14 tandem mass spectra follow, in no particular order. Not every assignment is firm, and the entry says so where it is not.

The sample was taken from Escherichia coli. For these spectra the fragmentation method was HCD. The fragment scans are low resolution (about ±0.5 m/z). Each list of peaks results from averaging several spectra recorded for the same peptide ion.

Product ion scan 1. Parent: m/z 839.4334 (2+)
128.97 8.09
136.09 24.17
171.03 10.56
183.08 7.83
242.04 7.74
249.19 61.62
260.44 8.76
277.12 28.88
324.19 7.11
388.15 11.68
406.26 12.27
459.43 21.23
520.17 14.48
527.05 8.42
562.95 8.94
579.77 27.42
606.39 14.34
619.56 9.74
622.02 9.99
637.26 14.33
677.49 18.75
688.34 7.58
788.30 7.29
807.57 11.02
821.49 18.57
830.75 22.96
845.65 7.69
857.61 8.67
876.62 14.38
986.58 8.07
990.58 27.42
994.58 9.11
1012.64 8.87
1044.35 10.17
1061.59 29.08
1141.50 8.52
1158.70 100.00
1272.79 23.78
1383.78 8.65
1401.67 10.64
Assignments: y2 +LK (260.44); y4 +AQ (459.43); y5 +F (606.39); y6 +A (677.49); y8 +AQ (876.62); y9 +N (990.58); y10 +A (1061.59); y11 +P (1158.70); y11(2+) (579.77); y12 +N (1272.79); y12(2+) (637.26); b2 +YL (277.12); b3 +E (406.26); b4 +N (520.17); b6 +PA (688.34); y2-H2O (242.04); y7-NH3 (788.30); y13-H2O (1383.78); a2 (249.19); a8 (845.65); y3 or b3-H2O (388.15); y13 or b13-NH3 (1401.67); precursor-H2O(2+) (830.75)
Proposed peptides:
1. YLENPANAQAFAQLK (prob. 99%)
Protein match: Kdo(2)-lipid A phosphoethanolamine 7''-transferase (eptB, P37661) | Position in protein: 500-514

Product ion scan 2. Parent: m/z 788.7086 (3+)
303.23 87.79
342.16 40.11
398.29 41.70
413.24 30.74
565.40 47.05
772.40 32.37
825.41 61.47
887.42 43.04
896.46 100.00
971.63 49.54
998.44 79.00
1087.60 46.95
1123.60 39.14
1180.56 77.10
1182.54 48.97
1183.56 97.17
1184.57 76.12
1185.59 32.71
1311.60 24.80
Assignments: y3 +GAR (303.23); y5 +FN(deam) (565.40); y7 +ME (825.41); y7(2+) (413.24); y10 +WGD (1183.56); y11 +Q (1311.60); y19(2+) (998.44); b9 (772.40); a5 (398.29); y10 13C (1184.57)
Proposed peptides:
1. VAVVGAMSGPIAQWGDMEFN(deam)GAR (prob. 90%)
Protein match: Leucine-specific-binding protein (livK, P04816) | Position in protein: 28-50

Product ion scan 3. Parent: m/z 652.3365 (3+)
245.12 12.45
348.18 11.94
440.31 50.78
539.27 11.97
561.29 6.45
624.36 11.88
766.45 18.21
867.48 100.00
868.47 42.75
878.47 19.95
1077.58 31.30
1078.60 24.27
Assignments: y4 (440.31); y6 +YY (766.45); y7 +T (867.48); y9 +PI (1077.58); y9(2+) (539.27); b7 (878.47); b3-H2O (348.18); b5-NH3 (561.29); y7 13C (868.47); y9 13C (1078.60)
Proposed peptides:
1. YDSIVWNPITYYPVPK (prob. 90%)
Protein match: Uncharacterized lipoprotein YdcL (ydcL, P64451) | Position in protein: 65-80

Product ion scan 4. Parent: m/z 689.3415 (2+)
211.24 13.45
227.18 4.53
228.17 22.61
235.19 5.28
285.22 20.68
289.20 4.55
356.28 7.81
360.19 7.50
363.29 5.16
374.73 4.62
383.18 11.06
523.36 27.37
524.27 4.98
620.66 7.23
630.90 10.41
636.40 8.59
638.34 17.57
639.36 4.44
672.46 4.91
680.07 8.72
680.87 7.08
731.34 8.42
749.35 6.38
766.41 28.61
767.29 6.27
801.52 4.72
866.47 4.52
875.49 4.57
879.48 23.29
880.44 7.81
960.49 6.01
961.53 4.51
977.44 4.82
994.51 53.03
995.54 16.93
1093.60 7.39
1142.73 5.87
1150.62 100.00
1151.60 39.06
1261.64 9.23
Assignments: y2 +NR (289.20); y3 +A (360.19); y4 +Y (523.36); y5 +D (638.34); y6 +Q (766.41); y7 +L (879.48); y8 +D (994.51); y9 +V (1093.60); y10 +G (1150.62); b2 +VQ (228.17); b3 +G (285.22); y6-NH3 (749.35); y6-H2O(2+) (374.73); y8-NH3 (977.44); y11-NH3 (1261.64); y11-H2O(2+) (630.90); b2-NH3 (211.24); a4 (356.28); y4 13C (524.27); y5 13C (639.36); y6 13C (767.29); y7 13C (880.44); y8 13C (995.54); y10 13C (1151.60)
Proposed peptides:
1. VQGVDLQDYANR (prob. 99%)
Protein match: Uncharacterized oxidoreductase YdfI (ydfI, P77260) | Position in protein: 338-349

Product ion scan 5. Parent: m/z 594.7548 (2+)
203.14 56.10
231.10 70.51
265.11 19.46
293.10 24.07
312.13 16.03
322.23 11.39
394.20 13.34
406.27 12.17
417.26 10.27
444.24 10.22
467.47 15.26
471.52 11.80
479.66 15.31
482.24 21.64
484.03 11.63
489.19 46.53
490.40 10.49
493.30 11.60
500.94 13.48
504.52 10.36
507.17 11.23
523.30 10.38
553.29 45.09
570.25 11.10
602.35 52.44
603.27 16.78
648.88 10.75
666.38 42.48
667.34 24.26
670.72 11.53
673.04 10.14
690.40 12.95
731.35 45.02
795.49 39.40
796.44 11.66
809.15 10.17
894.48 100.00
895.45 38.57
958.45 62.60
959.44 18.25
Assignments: y2 +M(ox)R (322.23); y3 +C(cam) (482.24); y4 +A (553.29); y5 +L (666.38); y6 +E (795.49); y7 +Y (958.45); y7(2+) (479.66); b2 +TE (231.10); b3 +Y (394.20); b4 +E (523.30); a2 (203.14); y5 13C (667.34); y6 13C (796.44); y7 13C (959.44)
Proposed peptides:
1. TEYELAC(cam)M(ox)R (prob. 99%)
Protein match: Xaa-Pro dipeptidase (pepQ, P21165) | Position in protein: 163-171

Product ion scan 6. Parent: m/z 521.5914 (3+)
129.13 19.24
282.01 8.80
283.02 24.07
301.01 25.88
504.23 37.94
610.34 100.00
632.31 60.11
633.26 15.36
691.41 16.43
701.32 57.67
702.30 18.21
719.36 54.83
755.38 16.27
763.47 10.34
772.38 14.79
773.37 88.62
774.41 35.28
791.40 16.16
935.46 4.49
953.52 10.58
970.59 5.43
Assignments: y5 (610.34); y6 +Y (773.37); b4 (504.23); b6 +AG (632.31); b7 +S (719.36); b9 +AY (953.52); y6-H2O (755.38); y9-H2O (970.59); b7-H2O (701.32); b8-H2O (772.38); b9-H2O (935.46); a1 or y1-H2O (129.13); b6 13C (633.26); b7-H2O 13C (702.30); y6 13C (774.41)
Proposed peptides:
1. RYPSAGSAYTYAQK (prob. 90%)
Protein match: Low-affinity putrescine importer PlaP (plaP, P0AA47) | Position in protein: 75-88

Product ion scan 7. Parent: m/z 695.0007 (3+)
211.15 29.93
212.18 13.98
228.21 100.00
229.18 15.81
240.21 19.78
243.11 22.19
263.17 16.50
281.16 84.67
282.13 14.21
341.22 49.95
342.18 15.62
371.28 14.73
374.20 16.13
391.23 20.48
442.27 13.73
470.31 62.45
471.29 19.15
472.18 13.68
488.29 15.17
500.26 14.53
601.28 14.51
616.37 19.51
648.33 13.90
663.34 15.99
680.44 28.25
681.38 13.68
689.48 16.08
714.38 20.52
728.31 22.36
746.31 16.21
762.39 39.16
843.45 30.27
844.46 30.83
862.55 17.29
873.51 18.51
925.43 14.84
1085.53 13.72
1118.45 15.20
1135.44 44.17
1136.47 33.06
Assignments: y2 +MM (281.16); b2 +VQ (228.21); b3 +I (341.22); b4 +E (470.31); b6 +PL (680.44); b9 +YNQ (1085.53); y2-H2O (263.17); b2-NH3 (211.15); a4 (442.27); b7 or b14-H2O(2+) (843.45); b4 13C (471.29); b6 13C (681.38)
Proposed peptides:
1. VQIEPLYNQEQFDVVMM (prob. 90%)
Protein match: Ribonuclease G (rng, P0A9J0) | Position in protein: 473-489

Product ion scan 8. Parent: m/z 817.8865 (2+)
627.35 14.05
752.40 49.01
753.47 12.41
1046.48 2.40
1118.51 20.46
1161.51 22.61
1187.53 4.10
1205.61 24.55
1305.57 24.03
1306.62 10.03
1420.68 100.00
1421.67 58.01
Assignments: y6 (752.40); y11 (1305.57); y12 +N(deam) (1420.68); b9 (1046.48); b10 +D (1161.51); y10-NH3 (1187.53); a6 (627.35); y6 13C (753.47); y11 13C (1306.62); y12 13C (1421.67)
Proposed peptides:
1. TIN(deam)TSHVEYDTPTR (prob. 90%)

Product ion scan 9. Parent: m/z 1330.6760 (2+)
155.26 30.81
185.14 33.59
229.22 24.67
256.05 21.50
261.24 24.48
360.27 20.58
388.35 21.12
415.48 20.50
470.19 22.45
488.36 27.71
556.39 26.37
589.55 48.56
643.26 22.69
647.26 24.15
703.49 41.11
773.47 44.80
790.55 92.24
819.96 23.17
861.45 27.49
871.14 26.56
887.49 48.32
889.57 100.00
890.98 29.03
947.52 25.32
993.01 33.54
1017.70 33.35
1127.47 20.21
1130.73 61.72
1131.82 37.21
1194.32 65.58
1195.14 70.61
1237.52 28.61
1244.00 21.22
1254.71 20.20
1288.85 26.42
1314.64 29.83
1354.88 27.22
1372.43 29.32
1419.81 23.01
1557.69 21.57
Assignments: y4 (488.36); y6 +SQ (703.49); y7 +S (790.55); y8 +V (889.57); y9 +Q (1017.70); y10 +L (1130.73); y11 +I (1244.00); y22(2+) (1194.32); b13 (1288.85); y7-NH3 (773.47); y12-H2O (1354.88); y10 13C (1131.82)
Proposed peptides:
1. SVSPGMSTDALNQEILQVSSQLLDK (prob. 90%)
Protein match: Miniconductance mechanosensitive channel MscM (mscM, P39285) | Position in protein: 96-120

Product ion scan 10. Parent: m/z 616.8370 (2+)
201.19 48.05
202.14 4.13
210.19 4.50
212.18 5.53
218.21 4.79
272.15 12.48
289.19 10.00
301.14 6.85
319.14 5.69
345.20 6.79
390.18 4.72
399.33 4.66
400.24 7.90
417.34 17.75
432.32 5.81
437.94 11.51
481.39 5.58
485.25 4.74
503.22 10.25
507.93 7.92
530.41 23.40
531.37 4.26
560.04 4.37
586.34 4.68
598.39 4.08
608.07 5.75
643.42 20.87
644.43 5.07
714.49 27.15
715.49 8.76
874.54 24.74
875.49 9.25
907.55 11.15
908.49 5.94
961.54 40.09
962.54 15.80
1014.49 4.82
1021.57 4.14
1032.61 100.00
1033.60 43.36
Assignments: y2 +AK (218.21); y3 +A (289.19); y4 +Q (417.34); y5 +L (530.41); y6 +L (643.42); y7 +A (714.49); y8 +C(cam) (874.54); y8(2+) (437.94); y9 +S (961.54); y9(2+) (481.39); y10 +A (1032.61); b2 +TV (201.19); b3 +A (272.15); y4-H2O (399.33); y4-NH3 (400.24); y10-H2O (1014.49); precursor-H2O(2+) (608.07); y5 13C (531.37); y6 13C (644.43); y7 13C (715.49); y8 13C (875.49); y9 13C (962.54); y10 13C (1033.60)
Proposed peptides:
1. TVASC(cam)ALLQAAK (prob. 99%)
Protein match: ATP-dependent dethiobiotin synthetase BioD 1 (bioD1, P13000) | Position in protein: 17-28

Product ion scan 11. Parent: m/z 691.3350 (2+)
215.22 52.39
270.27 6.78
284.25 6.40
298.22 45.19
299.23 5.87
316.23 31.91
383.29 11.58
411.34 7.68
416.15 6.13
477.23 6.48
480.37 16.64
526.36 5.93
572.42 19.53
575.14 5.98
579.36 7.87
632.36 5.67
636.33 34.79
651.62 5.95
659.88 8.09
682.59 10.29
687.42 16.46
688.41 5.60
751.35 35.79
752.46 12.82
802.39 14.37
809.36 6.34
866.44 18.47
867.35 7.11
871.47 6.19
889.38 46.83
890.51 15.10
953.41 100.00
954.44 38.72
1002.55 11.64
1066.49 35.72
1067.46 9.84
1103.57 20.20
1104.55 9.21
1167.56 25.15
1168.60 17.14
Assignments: y4 (480.37); y5 +V (579.36); y6 +G (636.33); y7 +N(deam) (751.35); y8 +D (866.44); y9 +S (953.41); y9(2+) (477.23); y10 +I (1066.49); y11 +T (1167.56); b2 +TL (215.22); b3 +T (316.23); b3-H2O (298.22); b4-H2O (411.34); precursor-H2O(2+) (682.59); y7 13C (752.46); y8 13C (867.35); y9 13C (954.44); y10 13C (1067.46); y11 13C (1168.60)
Proposed peptides:
1. TLTISDN(deam)GVGM(ox)TR (prob. 99%)
Protein match: Chaperone protein HtpG (htpG, P0A6Z3) | Position in protein: 75-87

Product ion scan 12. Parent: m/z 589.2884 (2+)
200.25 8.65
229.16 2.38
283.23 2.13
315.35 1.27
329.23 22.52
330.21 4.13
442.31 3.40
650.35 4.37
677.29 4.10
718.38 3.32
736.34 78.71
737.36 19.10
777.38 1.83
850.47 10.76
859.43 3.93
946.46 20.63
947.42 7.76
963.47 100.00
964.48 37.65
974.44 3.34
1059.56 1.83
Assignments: y6 (736.34); y8 +NL (963.47); b3 +TLN (329.23); b4 +L (442.31); y6-H2O (718.38); y8-NH3 (946.46); y9-NH3 (1059.56); y6 13C (737.36); y8-NH3 13C (947.42); y8 13C (964.48)
Proposed peptides:
1. TLNLSEEESR (prob. 90%)
Protein match: Type I restriction enzyme EcoKI endonuclease subunit (hsdR, P08956) | Position in protein: 237-246

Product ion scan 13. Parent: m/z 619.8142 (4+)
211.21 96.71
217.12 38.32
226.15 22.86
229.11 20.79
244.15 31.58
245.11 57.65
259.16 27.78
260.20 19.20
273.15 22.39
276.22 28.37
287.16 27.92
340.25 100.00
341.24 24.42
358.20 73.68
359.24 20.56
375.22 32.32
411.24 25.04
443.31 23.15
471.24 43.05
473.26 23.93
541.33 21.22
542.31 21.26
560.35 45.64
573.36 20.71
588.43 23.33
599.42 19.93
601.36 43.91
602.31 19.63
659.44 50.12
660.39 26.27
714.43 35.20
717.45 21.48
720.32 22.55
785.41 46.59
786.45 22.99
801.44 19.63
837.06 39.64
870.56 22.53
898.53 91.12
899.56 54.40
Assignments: y2 +TR (276.22); y3 +V (375.22); y5 +NA (560.35); y6 +V (659.44); y2-NH3 (259.16); b6-H2O (541.33); y5-H2O or b6-NH3 (542.31); y6 13C (660.39)
Proposed peptides:
1. VDTGSVLVESAGETMNNIVNAVTR (prob. 60%)
2. other (prob. 40%)

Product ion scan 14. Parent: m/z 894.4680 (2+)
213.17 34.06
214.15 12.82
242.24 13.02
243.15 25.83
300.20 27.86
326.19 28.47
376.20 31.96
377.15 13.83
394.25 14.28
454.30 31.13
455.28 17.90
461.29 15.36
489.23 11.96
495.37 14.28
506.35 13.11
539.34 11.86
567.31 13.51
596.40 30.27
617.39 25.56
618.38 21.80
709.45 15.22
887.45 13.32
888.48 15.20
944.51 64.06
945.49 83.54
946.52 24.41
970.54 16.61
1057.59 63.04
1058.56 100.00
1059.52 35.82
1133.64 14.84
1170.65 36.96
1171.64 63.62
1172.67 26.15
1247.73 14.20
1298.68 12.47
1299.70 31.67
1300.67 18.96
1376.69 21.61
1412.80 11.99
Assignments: y10 (888.48); y11 +G (945.49); y12 +I (1058.56); y13 +I (1171.64); y14 +Q (1299.70); y15 +L (1412.80); b3 +YPD (376.20); b4 +L (489.23); b2-H2O (243.15); a4 (461.29); y7 or b5 (617.39); y11 13C (946.52); y12 13C (1059.52); y13 13C (1172.67); y14 13C (1300.67)
Proposed peptides:
1. YPDLQIIGGN(deam)VATAAGAR (prob. 90%)
Protein match: Inosine-5'-monophosphate dehydrogenase (guaB, P0ADG7) | Position in protein: 268-285